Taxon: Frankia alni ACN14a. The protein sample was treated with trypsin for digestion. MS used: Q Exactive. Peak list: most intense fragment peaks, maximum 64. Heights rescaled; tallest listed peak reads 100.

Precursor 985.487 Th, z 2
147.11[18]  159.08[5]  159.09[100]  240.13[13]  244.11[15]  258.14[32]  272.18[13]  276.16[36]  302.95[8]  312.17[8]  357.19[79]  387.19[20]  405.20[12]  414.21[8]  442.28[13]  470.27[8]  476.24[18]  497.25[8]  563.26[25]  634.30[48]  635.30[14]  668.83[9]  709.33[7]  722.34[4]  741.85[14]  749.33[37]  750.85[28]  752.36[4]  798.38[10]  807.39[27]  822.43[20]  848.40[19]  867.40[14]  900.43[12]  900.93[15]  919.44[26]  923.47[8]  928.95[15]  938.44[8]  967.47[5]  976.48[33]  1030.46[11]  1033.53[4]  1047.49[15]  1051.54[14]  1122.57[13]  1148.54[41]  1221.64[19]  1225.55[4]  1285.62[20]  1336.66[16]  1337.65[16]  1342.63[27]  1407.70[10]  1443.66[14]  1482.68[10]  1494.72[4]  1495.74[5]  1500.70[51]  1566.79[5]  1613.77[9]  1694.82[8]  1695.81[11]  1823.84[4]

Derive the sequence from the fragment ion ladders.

The 2+ precursor at m/z 985.487 corresponds to a neutral mass of 1968.959 Da.

Reading the y ions from the C-terminus, with water plus a proton (19.018) as the start:
y1 147.11: +128.09 = K
y2 276.16: +129.05 = E
y3 405.20: +129.04 = E
y4 476.24: +71.04 = A
y5 563.26: +87.02 = S
y6 634.30: +71.04 = A
y7 749.33: +115.03 = D
y8 848.40: +99.07 = V
y9 919.44: +71.04 = A
y10 1047.49: +128.05 = Q
y11 1148.54: +101.05 = T
y12 1285.62: +137.08 = H
y13 1342.63: +57.01 = G
y14 1443.66: +101.03 = T
y15 1500.70: +57.04 = G
y16 1613.77: +113.07 = L/I
Interval from the last y ion to the full peptide (MH+): 356.20 = a stretch that the mass alone does not identify

b series, read from the N-terminus, beginning at a proton (1.007):
b? 357.19: +356.18 = a stretch that the mass alone does not identify
b? 470.27: +113.08 = L/I
b? 822.43: +352.16 = a stretch that the mass alone does not identify
b? 923.47: +101.04 = T
b? 1051.54: +128.07 = Q
b? 1122.57: +71.03 = A
b? 1221.64: +99.07 = V
b? 1336.66: +115.02 = D
b? 1407.70: +71.04 = A
b? 1494.72: +87.02 = S
b? 1823.84: +329.12 = a stretch that the mass alone does not identify
From the last b ion to the whole peptide (MH+, less water): 128.12 = K

Putting the steps together: (356.18 Da)LGTGHTQAVDASAEEK. This is not a full sequence. Each L may be isoleucine.

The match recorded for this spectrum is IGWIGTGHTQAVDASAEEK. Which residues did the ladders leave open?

356.18 Da is IGW, whose residues add up to 356.185.
Calculated mass 1968.954 Da; observed 1968.959 Da.

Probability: 0.99
Annotated peaks: 147.11 is y1, 276.16 is y2, 405.20 is y3, 476.24 is y4, 563.26 is y5, 634.30 is y6, 749.33 is y7, 848.40 is y8, 919.44 is y9, 1047.49 is y10, 1148.54 is y11, 1285.62 is y12, 1342.63 is y13, 1443.66 is y14, 722.34 is y14^2+, 1500.70 is y15, 750.85 is y15^2+, 1613.77 is y16, 807.39 is y16^2+, 900.43 is y17^2+, 928.95 is y18^2+, 357.19 is b3, 470.27 is b4, 822.43 is b8, 923.47 is b9, 1051.54 is b10, 1122.57 is b11, 1221.64 is b12, 1336.66 is b13, 668.83 is b13^2+, 1407.70 is b14, 1494.72 is b15, 1694.82 is b17, 1823.84 is b18, 258.14 is y2-H2O, 387.19 is y3-H2O, 1030.46 is y10-NH3, 1482.68 is y15-H2O, 741.85 is y15-H2O^2+, 798.38 is y16-H2O^2+, 1033.53 is b10-H2O, 442.28 is a4, 976.48 is precursor-H2O^2+, 159.08 is GT internal, 244.11 is GW internal, 414.21 is GWIG internal, 159.09 is immonium W, 900.93 is y17^2+ iso1, 1695.81 is b17 iso1